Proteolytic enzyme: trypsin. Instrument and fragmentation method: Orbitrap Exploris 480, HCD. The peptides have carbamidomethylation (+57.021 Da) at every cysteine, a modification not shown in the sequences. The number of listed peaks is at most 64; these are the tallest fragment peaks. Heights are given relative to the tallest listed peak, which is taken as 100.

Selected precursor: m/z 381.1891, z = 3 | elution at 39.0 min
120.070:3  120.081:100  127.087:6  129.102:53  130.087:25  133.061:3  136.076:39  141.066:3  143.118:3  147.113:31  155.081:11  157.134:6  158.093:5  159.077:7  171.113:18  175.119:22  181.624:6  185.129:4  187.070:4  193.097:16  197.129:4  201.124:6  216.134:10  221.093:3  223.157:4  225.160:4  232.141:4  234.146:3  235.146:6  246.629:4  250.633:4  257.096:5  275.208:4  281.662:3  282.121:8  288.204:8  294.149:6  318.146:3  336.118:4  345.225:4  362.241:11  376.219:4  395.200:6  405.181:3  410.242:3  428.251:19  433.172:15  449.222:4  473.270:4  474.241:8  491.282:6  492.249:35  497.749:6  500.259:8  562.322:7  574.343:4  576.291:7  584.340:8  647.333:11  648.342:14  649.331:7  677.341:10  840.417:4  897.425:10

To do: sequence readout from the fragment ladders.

The 3+ precursor at m/z 381.1891 corresponds to a neutral mass of 1140.545 Da.

y series from the C-terminal end, starting value H2O + H+ (19.018):
y1 147.113: +128.095 = K
y2 275.208: +128.095 = K
y3 362.241: +87.033 = S
y4 491.282: +129.041 = E
y5 562.322: +71.040 = A
y6 677.341: +115.019 = D
y7 840.417: +163.076 = Y
y8 897.425: +57.008 = G
From the final y ion to the whole peptide (MH+): 244.13 = tentatively F + P, or L/I + M, order unknown

Reading, N- to C-terminus: [gap 244.13]GYDAESKK (unresolved stretches are given as masses).

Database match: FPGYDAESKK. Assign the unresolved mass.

244.13: FP, 244.121 by calculation
Peptide mass: 1140.545 Da (calculated).

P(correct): 99%
Matched peaks:
immonium F	120.08
y1-H2O	129.10
y1-NH3	130.09
immonium Y	136.08
y1	147.11
y3 2+	181.62
y2	275.21
y5 2+	281.66
internal PGY	318.15
internal GYD	336.12
y3	362.24
internal PGYD	433.17
y8 2+	449.22
y4-H2O	473.27
y4	491.28
y9 2+	497.75
y5	562.32
y6	677.34
y7	840.42
y8	897.43